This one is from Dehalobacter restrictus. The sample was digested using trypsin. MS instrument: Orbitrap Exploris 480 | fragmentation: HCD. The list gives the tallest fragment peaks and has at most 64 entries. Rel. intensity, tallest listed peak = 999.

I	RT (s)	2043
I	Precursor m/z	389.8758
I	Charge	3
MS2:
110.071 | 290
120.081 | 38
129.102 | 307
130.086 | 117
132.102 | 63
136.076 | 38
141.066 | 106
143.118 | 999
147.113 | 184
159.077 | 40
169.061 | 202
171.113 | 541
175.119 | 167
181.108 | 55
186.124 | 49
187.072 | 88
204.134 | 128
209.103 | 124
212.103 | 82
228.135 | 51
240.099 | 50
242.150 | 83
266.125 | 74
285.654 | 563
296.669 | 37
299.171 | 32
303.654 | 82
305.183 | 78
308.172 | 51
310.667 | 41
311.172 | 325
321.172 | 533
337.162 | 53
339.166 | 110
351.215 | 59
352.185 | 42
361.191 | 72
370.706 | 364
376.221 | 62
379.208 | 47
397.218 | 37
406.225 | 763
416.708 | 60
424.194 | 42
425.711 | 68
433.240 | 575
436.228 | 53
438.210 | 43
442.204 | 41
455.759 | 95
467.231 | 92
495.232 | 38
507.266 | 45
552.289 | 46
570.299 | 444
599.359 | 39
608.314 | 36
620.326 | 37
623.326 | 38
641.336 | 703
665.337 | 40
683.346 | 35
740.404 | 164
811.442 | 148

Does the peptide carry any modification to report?
No modification to report.

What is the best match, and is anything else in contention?
EGAVAVAHGATGK
Conf.: high

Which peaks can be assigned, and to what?
110.071: immonium H; 129.102: y1-H2O+; 130.086: y1-NH3+; 143.118: internal AV-CO; 147.113: y1+; 159.077: a2+; 169.061: b2-H2O+; 171.113: internal AV; 181.108: internal AH-CO; 186.124: y2-H2O+; 187.072: b2+; 204.134: y2+; 209.103: internal AH; 228.135: internal GAV; 240.099: b3-H2O+; 242.150: internal AVA; 266.125: internal AHG; 285.654: y6++; 299.171: internal GAVA; 305.183: y3+; 308.172: internal VAH; 321.172: y7++; 337.162: internal AHGA; 339.166: b4-H2O+; 370.706: y8++; 376.221: y4+; 379.208: internal AVAH; 397.218: y9-H2O++; 406.225: y9++; 433.240: y5+; 455.759: y10++; 552.289: y6-H2O+; 570.299: y6+; 623.326: y7-H2O+; 641.336: y7+; 740.404: y8+; 811.442: y9+